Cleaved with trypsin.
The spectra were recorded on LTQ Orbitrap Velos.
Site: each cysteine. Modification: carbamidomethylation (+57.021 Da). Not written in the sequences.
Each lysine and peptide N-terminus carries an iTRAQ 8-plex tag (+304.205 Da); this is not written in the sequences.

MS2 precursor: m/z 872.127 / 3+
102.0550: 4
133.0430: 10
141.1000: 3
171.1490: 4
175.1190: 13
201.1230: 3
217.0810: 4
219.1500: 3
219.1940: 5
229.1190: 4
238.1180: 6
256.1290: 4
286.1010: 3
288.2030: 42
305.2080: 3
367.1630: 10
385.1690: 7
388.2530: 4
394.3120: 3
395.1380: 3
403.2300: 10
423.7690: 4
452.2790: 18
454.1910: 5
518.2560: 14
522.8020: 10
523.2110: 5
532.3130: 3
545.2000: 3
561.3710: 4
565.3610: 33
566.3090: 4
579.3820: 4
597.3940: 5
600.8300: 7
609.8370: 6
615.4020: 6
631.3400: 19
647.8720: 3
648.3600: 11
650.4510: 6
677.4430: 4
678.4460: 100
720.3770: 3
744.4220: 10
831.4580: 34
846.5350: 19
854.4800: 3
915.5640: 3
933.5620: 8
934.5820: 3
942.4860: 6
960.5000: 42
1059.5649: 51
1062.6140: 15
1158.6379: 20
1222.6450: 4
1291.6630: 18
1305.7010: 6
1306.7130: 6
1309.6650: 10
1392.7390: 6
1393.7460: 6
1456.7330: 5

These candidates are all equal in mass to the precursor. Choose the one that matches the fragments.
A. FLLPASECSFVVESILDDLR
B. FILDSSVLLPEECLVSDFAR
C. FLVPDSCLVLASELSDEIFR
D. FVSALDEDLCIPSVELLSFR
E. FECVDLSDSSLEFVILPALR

The answer is FLLPASECSFVVESILDDLR, option A.

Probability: 0.99
Assigned peaks: 175.1190 is y1; 288.2030 is y2; 403.2300 is y3; 518.2560 is y4; 631.3400 is y5; 744.4220 is y6; 831.4580 is y7; 960.5000 is y8; 1059.5649 is y9; 1158.6379 is y10; 1305.7010 is y11; 1392.7390 is y12; 452.2790 is b1; 565.3610 is b2; 678.4460 is b3; 846.5350 is b5; 933.5620 is b6; 1062.6140 is b7; 1222.6450 is b8; 1309.6650 is b9; 1456.7330 is b10; 942.4860 is y8-H2O; 915.5640 is b6-H2O; 1291.6630 is b9-H2O; 650.4510 is a3; 201.1230 is int SI; 217.0810 is int SE; 229.1190 is int VE; 238.1180 is int PAS-H2O; 256.1290 is int PAS; 385.1690 is int PASE; 395.1380 is int CSF; 545.2000 is int PASEC; 102.0550 is imm. E; 133.0430 is imm. C(cam); 1306.7130 is y11 13C; 1393.7460 is y12 13C